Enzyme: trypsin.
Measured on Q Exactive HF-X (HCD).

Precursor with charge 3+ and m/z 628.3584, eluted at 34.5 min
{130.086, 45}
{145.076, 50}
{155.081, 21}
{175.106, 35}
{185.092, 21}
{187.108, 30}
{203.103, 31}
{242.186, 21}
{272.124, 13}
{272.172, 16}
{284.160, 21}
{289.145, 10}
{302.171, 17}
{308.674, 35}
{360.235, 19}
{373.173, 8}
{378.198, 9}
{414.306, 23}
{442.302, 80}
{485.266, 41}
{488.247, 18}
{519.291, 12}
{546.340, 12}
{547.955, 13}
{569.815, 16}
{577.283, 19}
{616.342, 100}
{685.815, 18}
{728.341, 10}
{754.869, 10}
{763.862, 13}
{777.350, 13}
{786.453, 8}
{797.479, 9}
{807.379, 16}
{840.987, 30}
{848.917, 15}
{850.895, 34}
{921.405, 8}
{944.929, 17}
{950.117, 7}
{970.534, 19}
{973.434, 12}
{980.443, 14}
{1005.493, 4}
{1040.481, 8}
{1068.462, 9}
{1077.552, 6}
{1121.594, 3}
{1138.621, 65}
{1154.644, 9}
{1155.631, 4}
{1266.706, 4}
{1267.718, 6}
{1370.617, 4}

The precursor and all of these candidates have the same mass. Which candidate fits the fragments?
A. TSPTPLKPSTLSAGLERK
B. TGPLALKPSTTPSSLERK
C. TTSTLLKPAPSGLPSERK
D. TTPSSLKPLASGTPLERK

(C)
Matches among the b and y ions: 0 for A, 0 for B, 13 for C and 2 for D.

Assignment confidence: near certain
Peak labels: y4 519.291; y5 +P 616.342; y5(2+) 308.674; y7 +GL 786.453; y9 +PS 970.534; y11 +PA 1138.621; y11(2+) 569.815; y12 +K 1266.706; y15(2+) +TLL 797.479; y16(2+) +S 840.987; b2 +TT 203.103; b12 1154.644; b13 +L 1267.718; y1-NH3 130.086; y11-NH3 1121.594; b2-H2O 185.092; b3-H2O 272.124; b4-H2O 373.173; a2 175.106; internal-LK 242.186; internal-STL-H2O 284.160; internal-STL 302.171